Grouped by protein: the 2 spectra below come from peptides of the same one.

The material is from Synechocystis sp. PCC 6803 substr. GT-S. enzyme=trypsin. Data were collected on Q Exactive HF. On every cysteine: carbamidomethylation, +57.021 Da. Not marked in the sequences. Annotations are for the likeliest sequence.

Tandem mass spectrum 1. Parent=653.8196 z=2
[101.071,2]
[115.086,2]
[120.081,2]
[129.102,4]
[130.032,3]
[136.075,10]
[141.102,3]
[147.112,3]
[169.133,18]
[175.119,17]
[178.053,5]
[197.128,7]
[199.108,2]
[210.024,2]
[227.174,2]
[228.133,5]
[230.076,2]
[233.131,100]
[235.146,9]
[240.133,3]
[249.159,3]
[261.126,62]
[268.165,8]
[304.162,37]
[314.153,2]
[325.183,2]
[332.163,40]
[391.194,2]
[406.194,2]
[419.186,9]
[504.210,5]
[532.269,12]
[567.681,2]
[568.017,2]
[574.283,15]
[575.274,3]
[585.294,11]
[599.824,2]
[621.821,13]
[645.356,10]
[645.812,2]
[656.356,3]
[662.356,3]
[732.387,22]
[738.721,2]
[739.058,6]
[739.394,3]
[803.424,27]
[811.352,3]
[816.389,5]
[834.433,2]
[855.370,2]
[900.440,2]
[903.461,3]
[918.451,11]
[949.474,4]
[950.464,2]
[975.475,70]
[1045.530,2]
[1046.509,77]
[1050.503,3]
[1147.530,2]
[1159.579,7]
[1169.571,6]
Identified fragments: 175.119 (y1+ +R), 304.162 (y2+ +E), 419.186 (y3+ +D), 532.269 (y4+ +L), 645.356 (y5+ +I), 732.387 (y6+ +S), 803.424 (y7+ +A), 918.451 (y8+ +D), 975.475 (y9+ +G), 1046.509 (y10+ +A), 261.126 (b2+ +M[+15.9949]L), 332.163 (b3+ +A), 504.210 (b5+ +GD), 900.440 (y8-H2O+), 197.128 (b2-CH4SO+), 268.165 (b3-CH4SO+), 314.153 (b3-H2O+), 233.131 (a2+), 621.821 (p-CH4SO++), 227.174 (int(IL))
Best candidate: M[+15.9949]LAGDASILDER, confident, 99%

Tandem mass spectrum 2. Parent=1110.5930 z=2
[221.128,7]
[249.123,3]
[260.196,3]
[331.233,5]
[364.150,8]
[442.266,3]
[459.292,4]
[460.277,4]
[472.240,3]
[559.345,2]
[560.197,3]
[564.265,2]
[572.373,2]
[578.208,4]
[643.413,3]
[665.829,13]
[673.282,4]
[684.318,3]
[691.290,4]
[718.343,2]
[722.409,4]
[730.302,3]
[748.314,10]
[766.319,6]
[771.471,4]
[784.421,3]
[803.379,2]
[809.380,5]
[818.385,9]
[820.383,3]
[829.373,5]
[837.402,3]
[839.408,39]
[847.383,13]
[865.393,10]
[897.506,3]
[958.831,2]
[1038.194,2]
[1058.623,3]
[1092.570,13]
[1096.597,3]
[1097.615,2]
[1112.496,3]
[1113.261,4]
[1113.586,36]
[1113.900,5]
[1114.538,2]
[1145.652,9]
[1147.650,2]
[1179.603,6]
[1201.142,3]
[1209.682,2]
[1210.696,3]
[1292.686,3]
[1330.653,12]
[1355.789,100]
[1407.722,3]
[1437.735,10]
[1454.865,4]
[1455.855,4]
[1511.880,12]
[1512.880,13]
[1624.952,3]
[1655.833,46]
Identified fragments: 260.196 (y2+ +IK), 331.233 (y3+ +A), 459.292 (y4+ +Q), 572.373 (y5+ +I), 643.413 (y6+ +A), 771.471 (y7+ +Q), 1058.623 (y10+ +STV), 1145.652 (y11+ +S), 1355.789 (y13+ +PI), 1454.865 (y14+ +V), 1511.880 (y15+ +G), 1624.952 (y16+ +L), 766.319 (b7+), 865.393 (b8+ +V), 442.266 (y4-NH3+), 578.208 (b5-H2O+), 691.290 (b6-H2O+), 748.314 (b7-H2O+), 847.383 (b8-H2O+), 837.402 (a8+), 1512.880 (y15+ isotope)
Best candidate: ETYN[+0.9840]SLGVPISSTVQAIQAIK, probable, 95%

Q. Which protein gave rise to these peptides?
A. Allophycocyanin beta chain (apcB, Q01952).

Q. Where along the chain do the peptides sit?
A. MLAGDASILDER (96-107), ETYNSLGVPISSTVQAIQAIK (114-134).

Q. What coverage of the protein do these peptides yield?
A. Coverage 20% (33/161 residues).